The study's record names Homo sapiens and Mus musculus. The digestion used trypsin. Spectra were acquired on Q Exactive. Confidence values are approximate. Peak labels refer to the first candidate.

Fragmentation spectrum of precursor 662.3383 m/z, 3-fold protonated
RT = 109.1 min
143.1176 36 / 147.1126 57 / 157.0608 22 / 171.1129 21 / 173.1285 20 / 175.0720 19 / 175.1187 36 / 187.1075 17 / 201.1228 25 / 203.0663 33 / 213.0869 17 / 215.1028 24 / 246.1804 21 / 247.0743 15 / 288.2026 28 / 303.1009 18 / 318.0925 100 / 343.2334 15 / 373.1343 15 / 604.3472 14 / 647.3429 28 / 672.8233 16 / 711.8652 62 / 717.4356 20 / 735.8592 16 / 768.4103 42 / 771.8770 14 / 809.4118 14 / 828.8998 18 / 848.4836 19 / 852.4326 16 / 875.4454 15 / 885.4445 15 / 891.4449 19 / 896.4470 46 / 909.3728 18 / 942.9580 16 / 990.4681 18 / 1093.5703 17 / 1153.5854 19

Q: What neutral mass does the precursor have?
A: In daltons, 1983.993, from (m/z − 1.00728) × 3.

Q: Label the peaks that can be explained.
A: 147.11 = y1 +K; 246.18 = y2 +V; 343.23 = y3 +P; 875.45 = y8; 990.47 = y9 +D; 604.35 = b5; 717.44 = b6 +L; 848.48 = b7 +M

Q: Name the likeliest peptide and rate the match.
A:
1. KQALYLMFDTSQESPVK (confidence 99%)

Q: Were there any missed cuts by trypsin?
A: The enzyme failed to cut after K1, giving a count of 1.

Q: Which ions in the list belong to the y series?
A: y1, y2, y3, y8 and y9.